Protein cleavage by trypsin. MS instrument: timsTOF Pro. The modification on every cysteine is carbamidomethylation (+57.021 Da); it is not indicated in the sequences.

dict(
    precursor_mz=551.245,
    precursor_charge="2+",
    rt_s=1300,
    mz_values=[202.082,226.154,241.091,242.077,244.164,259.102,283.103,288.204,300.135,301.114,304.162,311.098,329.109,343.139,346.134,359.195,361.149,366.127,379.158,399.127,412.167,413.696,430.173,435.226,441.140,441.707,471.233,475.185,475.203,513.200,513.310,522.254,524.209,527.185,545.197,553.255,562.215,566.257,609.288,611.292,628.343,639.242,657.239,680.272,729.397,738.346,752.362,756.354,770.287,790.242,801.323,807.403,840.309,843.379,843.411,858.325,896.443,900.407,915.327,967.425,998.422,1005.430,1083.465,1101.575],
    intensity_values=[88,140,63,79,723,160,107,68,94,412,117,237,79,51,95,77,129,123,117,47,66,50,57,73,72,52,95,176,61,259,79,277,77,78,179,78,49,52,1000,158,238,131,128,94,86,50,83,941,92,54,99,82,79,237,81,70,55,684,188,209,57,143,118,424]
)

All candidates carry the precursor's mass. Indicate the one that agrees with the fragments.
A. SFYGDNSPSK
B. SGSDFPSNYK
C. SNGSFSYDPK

(C)

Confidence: near certain
Explained peaks: b(2) (202.082) | y(2)-18 (226.154) | b(3)-18 (241.091) | b(3)-17 (242.077) | y(2) (244.164) | b(3) (259.102) | b(4)-17 (329.109) | b(4) (346.134) | y(3) (359.195) | int. SYD (366.127) | int. GSFS (379.158) | y(8)-18^2 (441.707) | b(5)-18 (475.185) | int. FSYD (513.200) | y(4) (522.254) | y(5) (609.288) | y(6)-18 (738.346) | y(6) (756.354) | b(8)-18 (840.309) | y(7) (843.379) | b(8) (858.325) | y(8) (900.407)